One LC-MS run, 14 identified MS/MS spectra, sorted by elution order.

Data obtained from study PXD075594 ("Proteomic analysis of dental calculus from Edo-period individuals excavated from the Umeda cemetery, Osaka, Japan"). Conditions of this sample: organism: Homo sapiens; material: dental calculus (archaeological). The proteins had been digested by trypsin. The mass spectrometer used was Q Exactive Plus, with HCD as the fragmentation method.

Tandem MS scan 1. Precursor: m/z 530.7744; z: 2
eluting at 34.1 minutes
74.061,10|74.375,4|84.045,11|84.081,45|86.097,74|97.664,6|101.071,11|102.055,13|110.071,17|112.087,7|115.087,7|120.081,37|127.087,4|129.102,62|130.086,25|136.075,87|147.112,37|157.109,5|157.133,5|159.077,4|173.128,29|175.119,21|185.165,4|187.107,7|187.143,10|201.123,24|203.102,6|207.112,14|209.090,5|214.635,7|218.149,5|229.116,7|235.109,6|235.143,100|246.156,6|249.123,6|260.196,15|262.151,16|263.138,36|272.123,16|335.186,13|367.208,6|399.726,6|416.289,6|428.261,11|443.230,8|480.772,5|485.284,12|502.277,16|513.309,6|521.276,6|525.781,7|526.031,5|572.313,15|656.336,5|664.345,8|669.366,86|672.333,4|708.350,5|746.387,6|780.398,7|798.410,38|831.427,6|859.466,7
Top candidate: YVEPSGPGVR
Certainty: 0.99
Elemental formula: C47H73N13O15; Bonds covered: 6 of 9; Neutral mass: 1059.534 Da
Matched peaks: 175.119 [y1 +R], 428.261 [y4 +PGV], 485.284 [y5 +G], 572.313 [y6 +S], 669.366 [y7 +P], 335.186 [y7²⁺], 798.410 [y8 +E], 263.138 [b2 +YV], 157.109 [y1-H2O], 780.398 [y8-H2O], 235.143 [a2], 84.045 [E-H2O immonium], 102.055 [E immonium], 112.087 [R-NH3 immonium], 136.075 [Y immonium]

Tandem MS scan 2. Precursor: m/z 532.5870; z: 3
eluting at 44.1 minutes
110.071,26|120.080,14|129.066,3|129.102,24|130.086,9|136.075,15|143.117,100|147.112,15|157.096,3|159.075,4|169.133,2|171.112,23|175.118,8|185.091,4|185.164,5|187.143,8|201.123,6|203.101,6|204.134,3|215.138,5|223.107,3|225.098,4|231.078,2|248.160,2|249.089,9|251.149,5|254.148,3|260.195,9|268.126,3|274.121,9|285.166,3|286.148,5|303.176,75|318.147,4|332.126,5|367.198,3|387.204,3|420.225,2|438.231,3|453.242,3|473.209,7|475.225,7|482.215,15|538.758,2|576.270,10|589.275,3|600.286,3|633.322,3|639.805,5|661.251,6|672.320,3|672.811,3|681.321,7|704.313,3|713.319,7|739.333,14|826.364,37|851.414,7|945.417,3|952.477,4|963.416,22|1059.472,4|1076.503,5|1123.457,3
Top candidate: GIM(ox)TTIHSYTGDQR
Certainty: 0.99
Elemental formula: C66H106N20O24S; Bonds covered: 11 of 13; Neutral mass: 1594.739 Da
Matched peaks: 175.118 [y1 +R], 303.176 [y2 +Q], 475.225 [y4 +GD], 576.270 [y5 +T], 739.333 [y6 +Y], 826.364 [y7 +S], 963.416 [y8 +H], 482.215 [y8²⁺], 1076.503 [y9 +I], 538.758 [y9²⁺], 589.275 [y10²⁺ +T], 639.805 [y11²⁺ +T], 713.319 [y12²⁺ +M(ox)], 171.112 [b2 +GI], 318.147 [b3 +M(ox)], 633.322 [b6 +TTI], 285.166 [y2-H2O], 286.148 [y2-NH3], 945.417 [y8-H2O], 473.209 [y8-H2O²⁺], 1059.472 [y9-NH3], 681.321 [y12-CH4SO²⁺], 704.313 [y12-H2O²⁺], 254.148 [b3-CH4SO], 143.117 [a2], 159.075 [int TG], 185.091 [int TT-H2O], 187.143 [int TI-CO], 203.101 [int TT], 215.138 [int TI], 225.098 [int HS], 231.078 [int M(ox)T-H2O], 249.089 [int M(ox)T], 251.149 [int IH], 453.242 [int TTIH], 110.071 [H immonium], 136.075 [Y immonium]

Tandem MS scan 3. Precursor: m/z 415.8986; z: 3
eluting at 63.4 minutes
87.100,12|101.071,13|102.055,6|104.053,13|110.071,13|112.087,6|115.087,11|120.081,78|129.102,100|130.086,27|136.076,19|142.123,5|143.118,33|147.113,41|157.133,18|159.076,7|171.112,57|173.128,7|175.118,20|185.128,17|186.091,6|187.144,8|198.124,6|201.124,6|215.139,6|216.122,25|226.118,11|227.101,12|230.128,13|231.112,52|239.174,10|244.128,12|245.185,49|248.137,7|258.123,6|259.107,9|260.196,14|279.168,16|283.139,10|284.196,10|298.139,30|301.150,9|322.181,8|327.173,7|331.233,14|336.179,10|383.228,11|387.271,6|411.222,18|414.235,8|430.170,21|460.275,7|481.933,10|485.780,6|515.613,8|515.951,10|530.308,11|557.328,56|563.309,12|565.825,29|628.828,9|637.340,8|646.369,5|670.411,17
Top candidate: QFGDKLPEAIK
Certainty: 0.99
Elemental formula: C57H92N14O17; Bonds covered: 7 of 10; Neutral mass: 1244.674 Da
Matched peaks: 147.113 [y1 +K], 260.196 [y2 +I], 331.233 [y3 +A], 460.275 [y4 +E], 557.328 [y5 +P], 279.168 [y5²⁺], 670.411 [y6 +L], 485.780 [y9²⁺ +GDK], 129.102 [y1-H2O], 130.086 [y1-NH3], 258.123 [b2-H2O], 259.107 [b2-NH3], 430.170 [b4-H2O], 336.179 [b6-H2O²⁺], 101.071 [a1], 248.137 [a2], 298.139 [int PEA], 301.150 [int GDK], 411.222 [int LPEA], 414.235 [int GDKL], 102.055 [E immonium], 120.081 [F immonium]

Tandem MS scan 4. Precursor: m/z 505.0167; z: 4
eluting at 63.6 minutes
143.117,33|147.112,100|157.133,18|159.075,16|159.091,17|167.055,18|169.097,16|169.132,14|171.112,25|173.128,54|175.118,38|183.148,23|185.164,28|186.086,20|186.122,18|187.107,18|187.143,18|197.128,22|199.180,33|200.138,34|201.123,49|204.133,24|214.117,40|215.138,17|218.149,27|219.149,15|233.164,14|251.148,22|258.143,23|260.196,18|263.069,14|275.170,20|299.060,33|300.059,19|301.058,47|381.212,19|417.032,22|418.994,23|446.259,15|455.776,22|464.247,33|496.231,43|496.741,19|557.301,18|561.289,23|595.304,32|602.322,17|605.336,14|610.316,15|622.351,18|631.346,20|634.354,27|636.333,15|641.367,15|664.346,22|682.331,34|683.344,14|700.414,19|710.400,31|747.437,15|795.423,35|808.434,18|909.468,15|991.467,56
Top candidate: ILHSQFTAKPGFEDEVAK
Certainty: 0.90
Elemental formula: C92H141N23O28; Bonds covered: 5 of 17; Neutral mass: 2016.038 Da
Matched peaks: 147.112 [y1 +K], 218.149 [y2 +A], 446.259 [y4 +EV], 561.289 [y5 +D], 991.467 [y9], 496.231 [y9²⁺], 200.138 [y2-H2O], 201.123 [y2-NH3], 199.180 [a2]

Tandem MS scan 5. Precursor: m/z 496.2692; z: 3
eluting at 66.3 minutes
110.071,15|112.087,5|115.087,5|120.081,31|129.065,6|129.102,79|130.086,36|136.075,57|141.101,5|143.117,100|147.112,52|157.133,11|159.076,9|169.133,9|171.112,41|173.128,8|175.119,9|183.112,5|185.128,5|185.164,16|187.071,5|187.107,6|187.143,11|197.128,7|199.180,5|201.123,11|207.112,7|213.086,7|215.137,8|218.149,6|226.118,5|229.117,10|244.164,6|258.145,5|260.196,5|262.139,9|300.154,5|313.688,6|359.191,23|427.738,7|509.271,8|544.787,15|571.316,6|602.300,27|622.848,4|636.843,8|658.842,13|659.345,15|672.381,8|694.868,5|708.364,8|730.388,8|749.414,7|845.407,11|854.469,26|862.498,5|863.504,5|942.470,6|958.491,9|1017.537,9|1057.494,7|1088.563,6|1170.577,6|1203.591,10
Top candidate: AVLDAYPRIEPDK
Certainty: 0.99
Elemental formula: C67H107N17O21; Bonds covered: 8 of 12; Neutral mass: 1485.786 Da
Matched peaks: 147.112 [y1 +K], 262.139 [y2 +D], 359.191 [y3 +P], 854.469 [y7], 427.738 [y7²⁺], 1017.537 [y8 +Y], 509.271 [y8²⁺], 1088.563 [y9 +A], 544.787 [y9²⁺], 1203.591 [y10 +D], 602.300 [y10²⁺], 658.842 [y11²⁺ +L], 171.112 [b2 +AV], 129.102 [y1-H2O], 130.086 [y1-NH3], 143.117 [a2], 159.076 [int DA-CO], 187.071 [int DA], 201.123 [int LD-CO], 213.086 [int PD], 229.117 [int LD], 300.154 [int LDA], 708.364 [int PRIEPD], 112.087 [R-NH3 immonium], 136.075 [Y immonium], 659.345 [y11²⁺ iso1]

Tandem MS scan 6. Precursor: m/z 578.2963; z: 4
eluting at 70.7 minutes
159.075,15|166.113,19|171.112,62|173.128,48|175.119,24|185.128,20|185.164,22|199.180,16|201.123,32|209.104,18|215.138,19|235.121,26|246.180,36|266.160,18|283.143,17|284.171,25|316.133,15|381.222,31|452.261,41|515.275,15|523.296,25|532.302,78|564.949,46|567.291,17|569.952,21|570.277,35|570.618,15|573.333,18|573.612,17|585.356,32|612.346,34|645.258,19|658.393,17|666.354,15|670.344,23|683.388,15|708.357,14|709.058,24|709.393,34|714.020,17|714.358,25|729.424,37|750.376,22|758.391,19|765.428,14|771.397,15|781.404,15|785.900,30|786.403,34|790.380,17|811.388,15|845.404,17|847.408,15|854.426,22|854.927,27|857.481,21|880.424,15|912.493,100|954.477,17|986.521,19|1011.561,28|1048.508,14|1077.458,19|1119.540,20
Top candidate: GLMTTVHAYTGDQRLVDAPHK
Certainty: 0.99
Elemental formula: C100H160N30O31S; Bonds covered: 12 of 20; Neutral mass: 2309.156 Da
Matched peaks: 284.171 [y2 +HK], 381.222 [y3 +P], 452.261 [y4 +A], 567.291 [y5 +D], 666.354 [y6 +V], 532.302 [y9²⁺ +QRL], 750.376 [y13²⁺], 785.900 [y14²⁺ +A], 854.426 [y15²⁺ +H], 569.952 [y15³⁺], 954.477 [y17²⁺ +TV], 670.344 [y18³⁺ +T], 714.020 [y19³⁺ +M], 171.112 [b2 +GL], 266.160 [y2-H2O], 523.296 [y9-H2O²⁺], 714.358 [y19³⁺ iso1], 786.403 [y14²⁺ iso1], 854.927 [y15²⁺ iso1]

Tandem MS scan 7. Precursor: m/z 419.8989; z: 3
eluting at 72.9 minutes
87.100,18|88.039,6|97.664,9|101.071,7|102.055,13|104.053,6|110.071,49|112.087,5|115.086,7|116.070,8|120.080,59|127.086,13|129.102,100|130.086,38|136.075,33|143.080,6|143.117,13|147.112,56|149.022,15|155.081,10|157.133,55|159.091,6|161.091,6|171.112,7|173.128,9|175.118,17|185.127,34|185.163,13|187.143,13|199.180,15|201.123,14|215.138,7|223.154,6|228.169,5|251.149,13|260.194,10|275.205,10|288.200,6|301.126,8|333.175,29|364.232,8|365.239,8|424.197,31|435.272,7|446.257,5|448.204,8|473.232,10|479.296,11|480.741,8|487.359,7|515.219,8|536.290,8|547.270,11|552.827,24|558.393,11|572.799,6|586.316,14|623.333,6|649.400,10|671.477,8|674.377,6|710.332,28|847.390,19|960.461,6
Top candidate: IALLHYVDGEK
Certainty: 0.99
Elemental formula: C58H92N14O17; Bonds covered: 9 of 10; Neutral mass: 1256.675 Da
Matched peaks: 147.112 [y1 +K], 333.175 [y3 +GE], 448.204 [y4 +D], 547.270 [y5 +V], 710.332 [y6 +Y], 847.390 [y7 +H], 424.197 [y7²⁺], 480.741 [y8²⁺ +L], 572.799 [y10²⁺ +AL], 185.127 [b2 +IA], 129.102 [y1-H2O], 130.086 [y1-NH3], 157.133 [a2], 223.154 [int LH-CO], 251.149 [int LH], 301.126 [int HY], 364.232 [int LLH], 435.272 [int ALLH], 515.219 [int HYVD], 88.039 [D immonium], 102.055 [E immonium], 110.071 [H immonium], 136.075 [Y immonium]

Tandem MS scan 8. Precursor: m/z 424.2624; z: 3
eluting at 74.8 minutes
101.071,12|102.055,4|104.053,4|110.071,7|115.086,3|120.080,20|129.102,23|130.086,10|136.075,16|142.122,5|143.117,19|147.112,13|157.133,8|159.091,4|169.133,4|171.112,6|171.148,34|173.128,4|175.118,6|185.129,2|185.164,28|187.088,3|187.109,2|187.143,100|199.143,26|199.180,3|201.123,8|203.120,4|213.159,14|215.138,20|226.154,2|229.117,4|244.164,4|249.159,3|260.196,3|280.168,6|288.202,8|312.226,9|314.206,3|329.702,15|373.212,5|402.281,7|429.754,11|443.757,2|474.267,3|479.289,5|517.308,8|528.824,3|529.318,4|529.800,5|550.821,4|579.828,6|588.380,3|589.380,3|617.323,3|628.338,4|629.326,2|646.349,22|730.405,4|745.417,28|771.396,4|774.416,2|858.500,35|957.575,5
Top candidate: TIVVLVEDRVK
Certainty: 0.99
Elemental formula: C57H103N15O17; Bonds covered: 8 of 10; Neutral mass: 1269.765 Da
Matched peaks: 147.112 [y1 +K], 402.281 [y3 +RV], 517.308 [y4 +D], 646.349 [y5 +E], 745.417 [y6 +V], 373.212 [y6²⁺], 858.500 [y7 +L], 429.754 [y7²⁺], 957.575 [y8 +V], 479.289 [y8²⁺], 528.824 [y9²⁺ +V], 215.138 [b2 +TI], 314.206 [b3 +V], 129.102 [y1-H2O], 130.086 [y1-NH3], 628.338 [y5-H2O], 629.326 [y5-NH3], 187.143 [a2], 171.148 [int VV-CO], 185.164 [int IV-CO], 199.143 [int VV], 201.123 [int VE-CO], 213.159 [int IV], 229.117 [int VE], 312.226 [int IVV], 102.055 [E immonium]

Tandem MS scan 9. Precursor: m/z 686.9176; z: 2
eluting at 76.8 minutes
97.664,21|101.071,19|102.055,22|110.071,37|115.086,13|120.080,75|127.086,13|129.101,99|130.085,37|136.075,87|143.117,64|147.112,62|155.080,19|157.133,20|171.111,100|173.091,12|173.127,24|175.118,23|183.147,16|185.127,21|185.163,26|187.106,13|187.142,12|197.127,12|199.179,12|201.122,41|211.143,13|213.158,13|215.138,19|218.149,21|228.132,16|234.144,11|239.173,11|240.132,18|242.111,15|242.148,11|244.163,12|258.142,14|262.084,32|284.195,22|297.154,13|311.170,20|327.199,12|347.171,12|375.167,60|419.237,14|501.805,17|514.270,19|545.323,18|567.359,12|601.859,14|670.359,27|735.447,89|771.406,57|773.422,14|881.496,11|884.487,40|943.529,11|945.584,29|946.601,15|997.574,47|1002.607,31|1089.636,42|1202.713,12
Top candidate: AVLSGPLPAHIVAK
Certainty: 0.99
Elemental formula: C64H109N17O16; Bonds covered: 8 of 13; Neutral mass: 1371.821 Da
Matched peaks: 147.112 [y1 +K], 218.149 [y2 +A], 567.359 [y5 +HIV], 945.584 [y9], 1002.607 [y10 +G], 501.805 [y10²⁺], 1089.636 [y11 +S], 545.323 [y11²⁺], 1202.713 [y12 +L], 601.859 [y12²⁺], 171.111 [b2 +AV], 284.195 [b3 +L], 943.529 [b10], 129.101 [y1-H2O], 130.085 [y1-NH3], 201.122 [y2-NH3], 143.117 [a2], 240.132 [int LSG-H2O], 242.111 [int SGP], 258.142 [int LSG], 419.237 [int LPAH], 110.071 [H immonium]

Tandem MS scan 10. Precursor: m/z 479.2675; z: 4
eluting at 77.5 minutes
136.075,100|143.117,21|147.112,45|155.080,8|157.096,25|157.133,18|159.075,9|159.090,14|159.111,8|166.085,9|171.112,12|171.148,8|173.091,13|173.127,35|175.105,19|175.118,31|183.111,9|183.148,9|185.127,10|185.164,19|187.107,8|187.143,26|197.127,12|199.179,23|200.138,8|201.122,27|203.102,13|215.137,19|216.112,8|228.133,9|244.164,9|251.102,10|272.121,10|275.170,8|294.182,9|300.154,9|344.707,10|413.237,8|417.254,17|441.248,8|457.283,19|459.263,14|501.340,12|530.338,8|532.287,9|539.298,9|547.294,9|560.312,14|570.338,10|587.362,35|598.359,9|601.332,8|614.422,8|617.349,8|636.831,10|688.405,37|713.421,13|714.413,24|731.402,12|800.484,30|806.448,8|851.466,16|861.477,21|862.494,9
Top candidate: TTTTERILFYTGINRK
Certainty: 0.90
Elemental formula: C85H140N24O26; Bonds covered: 7 of 15; Neutral mass: 1913.041 Da
Matched peaks: 147.112 [y1 +K], 417.254 [y3 +NR], 530.338 [y4 +I], 587.362 [y5 +G], 294.182 [y5²⁺], 688.405 [y6 +T], 344.707 [y6²⁺], 851.466 [y7 +Y], 203.102 [b2 +TT], 532.287 [b9²⁺], 570.338 [y5-NH3], 175.105 [a2], 136.075 [Y immonium]

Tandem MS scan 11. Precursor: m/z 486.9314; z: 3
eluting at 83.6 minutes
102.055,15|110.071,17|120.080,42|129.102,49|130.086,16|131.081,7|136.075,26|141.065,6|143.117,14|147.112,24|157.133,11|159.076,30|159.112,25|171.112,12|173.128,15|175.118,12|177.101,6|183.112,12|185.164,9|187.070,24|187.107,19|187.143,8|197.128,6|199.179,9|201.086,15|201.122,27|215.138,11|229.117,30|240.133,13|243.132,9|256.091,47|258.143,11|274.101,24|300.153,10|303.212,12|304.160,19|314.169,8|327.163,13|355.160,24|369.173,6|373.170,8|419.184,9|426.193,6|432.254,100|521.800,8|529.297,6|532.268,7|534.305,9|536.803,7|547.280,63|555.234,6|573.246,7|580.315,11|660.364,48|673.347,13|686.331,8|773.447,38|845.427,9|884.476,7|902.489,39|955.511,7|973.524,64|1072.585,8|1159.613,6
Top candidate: IDASVAELLDERK
Certainty: 0.99
Elemental formula: C62H107N17O23; Bonds covered: 12 of 12; Neutral mass: 1457.772 Da
Matched peaks: 147.112 [y1 +K], 303.212 [y2 +R], 432.254 [y3 +E], 547.280 [y4 +D], 660.364 [y5 +L], 773.447 [y6 +L], 902.489 [y7 +E], 973.524 [y8 +A], 1072.585 [y9 +V], 536.803 [y9²⁺], 580.315 [y10²⁺ +S], 673.347 [y12²⁺ +DA], 229.117 [b2 +ID], 300.153 [b3 +A], 686.331 [b7], 129.102 [y1-H2O], 130.086 [y1-NH3], 884.476 [y7-H2O], 955.511 [y8-H2O], 369.173 [b4-H2O], 201.122 [a2], 131.081 [int AS-CO], 141.065 [int AS-H2O], 143.117 [int VA-CO], 159.076 [int AS], 159.112 [int SV-CO], 171.112 [int VA], 187.070 [int DA], 187.107 [int SV], 201.086 [int AE], 215.138 [int EL-CO], 240.133 [int ASV-H2O], 243.132 [int EL], 256.091 [int DAS-H2O], 258.143 [int ASV], 274.101 [int DAS], 314.169 [int AEL], 373.170 [int DASV], 102.055 [E immonium]

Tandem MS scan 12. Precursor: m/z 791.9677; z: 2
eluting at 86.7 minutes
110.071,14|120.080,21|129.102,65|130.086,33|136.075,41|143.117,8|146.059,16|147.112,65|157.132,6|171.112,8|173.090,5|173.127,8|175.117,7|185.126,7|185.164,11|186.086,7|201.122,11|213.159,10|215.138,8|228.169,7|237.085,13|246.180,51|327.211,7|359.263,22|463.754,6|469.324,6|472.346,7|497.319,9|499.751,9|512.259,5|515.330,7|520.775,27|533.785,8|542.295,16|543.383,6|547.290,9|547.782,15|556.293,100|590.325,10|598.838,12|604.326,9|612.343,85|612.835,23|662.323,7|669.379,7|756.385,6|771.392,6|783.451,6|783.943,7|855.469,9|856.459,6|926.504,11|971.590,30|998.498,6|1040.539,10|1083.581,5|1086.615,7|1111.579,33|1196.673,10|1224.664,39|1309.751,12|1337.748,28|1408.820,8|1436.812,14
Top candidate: LGRGIDSGVANALLVK
Certainty: 0.99
Elemental formula: C69H123N21O21; Bonds covered: 11 of 15; Neutral mass: 1581.921 Da
Matched peaks: 147.112 [y1 +K], 246.180 [y2 +V], 359.263 [y3 +L], 472.346 [y4 +L], 543.383 [y5 +A], 971.590 [y10], 1086.615 [y11 +D], 171.112 [b2 +LG], 327.211 [b3 +R], 497.319 [b5 +GI], 612.343 [b6 +D], 855.469 [b9 +SGV], 926.504 [b10 +A], 463.754 [b10²⁺], 1040.539 [b11 +N], 520.775 [b11²⁺], 1111.579 [b12 +A], 556.293 [b12²⁺], 1224.664 [b13 +L], 612.835 [b13²⁺], 1337.748 [b14 +L], 669.379 [b14²⁺], 1436.812 [b15 +V], 129.102 [y1-H2O], 130.086 [y1-NH3], 228.169 [y2-H2O], 512.259 [b11-NH3²⁺], 547.290 [b12-H2O²⁺], 547.782 [b12-NH3²⁺], 604.326 [b13-NH3²⁺], 143.117 [a2], 469.324 [a5], 1083.581 [a12], 1196.673 [a13], 1309.751 [a14], 1408.820 [a15], 783.451 [precursor-NH3²⁺], 157.132 [int AL-CO], 185.126 [int AL], 185.164 [int LV-CO], 186.086 [int AN], 213.159 [int LV]

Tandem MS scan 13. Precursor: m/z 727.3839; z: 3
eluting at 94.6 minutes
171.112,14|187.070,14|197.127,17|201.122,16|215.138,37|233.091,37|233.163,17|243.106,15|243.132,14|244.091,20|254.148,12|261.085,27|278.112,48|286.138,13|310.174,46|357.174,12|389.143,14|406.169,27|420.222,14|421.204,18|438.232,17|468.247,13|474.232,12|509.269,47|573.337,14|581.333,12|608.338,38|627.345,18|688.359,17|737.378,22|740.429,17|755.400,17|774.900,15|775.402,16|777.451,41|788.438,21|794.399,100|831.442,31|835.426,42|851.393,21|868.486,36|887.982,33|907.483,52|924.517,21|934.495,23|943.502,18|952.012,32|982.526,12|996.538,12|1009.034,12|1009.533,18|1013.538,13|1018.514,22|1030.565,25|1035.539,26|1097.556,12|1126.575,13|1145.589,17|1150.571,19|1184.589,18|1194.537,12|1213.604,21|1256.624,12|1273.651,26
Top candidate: YNQLLRIEDQLGEVAQYK
Certainty: 0.99
Elemental formula: C97H154N26O31; Bonds covered: 15 of 17; Neutral mass: 2179.130 Da
Matched peaks: 310.174 [y2 +YK], 438.232 [y3 +Q], 509.269 [y4 +A], 608.338 [y5 +V], 737.378 [y6 +E], 794.399 [y7 +G], 907.483 [y8 +L], 1035.539 [y9 +Q], 1150.571 [y10 +D], 774.900 [y13²⁺ +RIE], 831.442 [y14²⁺ +L], 887.982 [y15²⁺ +L], 952.012 [y16²⁺ +Q], 1009.034 [y17²⁺ +N], 278.112 [b2 +YN], 406.169 [b3 +Q], 788.438 [b6 +LLR], 1030.565 [b8 +IE], 1145.589 [b9 +D], 1273.651 [b10 +Q], 420.222 [y3-H2O], 421.204 [y3-NH3], 1018.514 [y9-NH3], 943.502 [y16-NH3²⁺], 261.085 [b2-NH3], 389.143 [b3-NH3], 1013.538 [b8-NH3], 1256.624 [b10-NH3], 171.112 [int LG], 187.070 [int GE], 215.138 [int IE-CO], 243.106 [int NQ], 243.132 [int IE], 244.091 [int DQ], 286.138 [int GEV], 357.174 [int DQL], 775.402 [y13²⁺ iso1], 1009.533 [y17²⁺ iso1]

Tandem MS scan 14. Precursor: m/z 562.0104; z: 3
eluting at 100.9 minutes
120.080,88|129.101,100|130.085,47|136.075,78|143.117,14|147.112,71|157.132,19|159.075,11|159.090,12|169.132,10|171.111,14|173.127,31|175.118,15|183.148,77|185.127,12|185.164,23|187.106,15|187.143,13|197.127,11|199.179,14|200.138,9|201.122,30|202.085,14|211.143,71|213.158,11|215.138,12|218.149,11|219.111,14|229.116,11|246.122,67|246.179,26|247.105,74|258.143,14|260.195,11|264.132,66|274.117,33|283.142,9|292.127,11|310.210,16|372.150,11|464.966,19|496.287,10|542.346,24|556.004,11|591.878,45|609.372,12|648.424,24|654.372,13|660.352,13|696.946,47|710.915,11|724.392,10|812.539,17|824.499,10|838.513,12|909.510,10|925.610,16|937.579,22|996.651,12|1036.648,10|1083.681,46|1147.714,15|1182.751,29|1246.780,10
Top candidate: QYPLVSAISRPLIVK
Certainty: 0.99
Elemental formula: C79H134N20O20; Bonds covered: 8 of 14; Neutral mass: 1683.009 Da
Matched peaks: 147.112 [y1 +K], 246.179 [y2 +V], 925.610 [y8], 996.651 [y9 +A], 1083.681 [y10 +S], 542.346 [y10²⁺], 1182.751 [y11 +V], 591.878 [y11²⁺], 648.424 [y12²⁺ +L], 696.946 [y13²⁺ +P], 464.966 [y13³⁺], 292.127 [b2 +QY], 129.101 [y1-H2O], 130.085 [y1-NH3], 274.117 [b2-H2O], 372.150 [b3-NH3], 654.372 [b12-H2O²⁺], 710.915 [b13-H2O²⁺], 264.132 [a2], 556.004 [precursor-H2O³⁺], 258.143 [int VSA], 310.210 [int PLV], 136.075 [Y immonium]